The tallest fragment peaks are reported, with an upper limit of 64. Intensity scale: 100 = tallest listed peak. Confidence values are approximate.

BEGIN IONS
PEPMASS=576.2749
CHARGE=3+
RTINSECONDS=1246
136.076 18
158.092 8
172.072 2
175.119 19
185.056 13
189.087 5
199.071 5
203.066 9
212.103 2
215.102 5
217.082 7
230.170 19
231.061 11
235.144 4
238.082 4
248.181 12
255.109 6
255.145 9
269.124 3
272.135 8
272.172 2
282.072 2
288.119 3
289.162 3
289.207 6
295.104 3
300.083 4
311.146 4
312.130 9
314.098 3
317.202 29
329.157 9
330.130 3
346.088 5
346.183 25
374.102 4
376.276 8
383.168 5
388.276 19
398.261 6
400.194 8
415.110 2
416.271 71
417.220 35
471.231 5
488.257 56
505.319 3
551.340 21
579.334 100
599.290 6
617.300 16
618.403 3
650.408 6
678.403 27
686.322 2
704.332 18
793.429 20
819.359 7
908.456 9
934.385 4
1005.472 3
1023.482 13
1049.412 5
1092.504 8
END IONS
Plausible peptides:
1. (tmt)-SVYVDDDSEAAGNR (confidence 99%)
Mods: a TMT 6/10/11-plex tag on the N-terminus | Molecular formula: C68[13C]4H112N19[15N]O29 | Error: +1.2 ppm | Bonds covered: 13 of 13 | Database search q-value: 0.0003 | Taxon: Rattus norvegicus | Precursor neutral mass: 1725.803 Da
Matched peaks: b3 (579.334), b2 (416.271), y5 (488.257), y4 (417.220), b1 (317.202), b4 (678.403), y3 (346.183), a3 (551.340), b5 (793.429), y1 (175.119), a2 (388.276), tag ion (230.170), immonium Y (136.076), y7 (704.332), y6 (617.300), b7 (1023.482), int(DS-H2O) (185.056), int(DD) (231.061), b6 (908.456), int(DS) (203.066), y3-NH3 (329.157), b8-H2O (1092.504), y4-NH3 (400.194), y1-NH3 (158.092), y2-NH3 (272.135), y8 (819.359), int(SE) (217.082), a4 (650.408), b2-H2O (398.261), a1 (289.207), y6-H2O (599.290), int(SE-H2O) (199.071), int(DDD) (346.088), y5-NH3 (471.231), int(VD) (215.102), y10 (1049.412), int(SE-CO) (189.087), y9 (934.385), y2 (289.162), int(SEA) (288.119), b7-H2O (1005.472), int(VDD) (330.130), int(GN) (172.072), y7-H2O (686.322)

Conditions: The sample material stems from Rattus norvegicus. Sample details: material: whole brain. Protease: trypsin. Run on Orbitrap Fusion, fragmented with HCD.